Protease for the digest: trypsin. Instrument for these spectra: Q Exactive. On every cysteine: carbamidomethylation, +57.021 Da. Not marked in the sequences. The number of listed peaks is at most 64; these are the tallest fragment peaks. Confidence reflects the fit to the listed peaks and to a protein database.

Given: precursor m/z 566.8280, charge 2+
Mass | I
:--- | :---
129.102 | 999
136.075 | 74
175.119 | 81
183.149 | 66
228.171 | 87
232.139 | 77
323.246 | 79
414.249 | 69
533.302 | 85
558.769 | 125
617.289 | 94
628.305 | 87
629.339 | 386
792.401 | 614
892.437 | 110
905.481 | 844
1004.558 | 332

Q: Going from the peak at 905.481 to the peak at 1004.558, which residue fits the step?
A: The separation is 99.077, consistent with valine (V) at residue mass 99.068.

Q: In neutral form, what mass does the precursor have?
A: 1131.641 Da, found by subtracting 1.00728 from the m/z and multiplying the difference by 2.

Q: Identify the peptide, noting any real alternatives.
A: KVIYSQPAAR
How sure: 99%

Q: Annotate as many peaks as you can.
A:
  136.075 imm Y
  175.119 y1
  228.171 b2
  323.246 b3-18
  414.249 y4
  629.339 y6
  792.401 y7
  905.481 y8
  1004.558 y9

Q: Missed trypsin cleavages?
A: Count: 1. Location: after K1.

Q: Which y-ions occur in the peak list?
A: y1, y4, y6, y7, y8 and y9.

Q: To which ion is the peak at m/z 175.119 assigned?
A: m/z 175.119 corresponds to y1, i.e. the last residue (R), charge 1+.

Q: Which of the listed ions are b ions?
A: b2.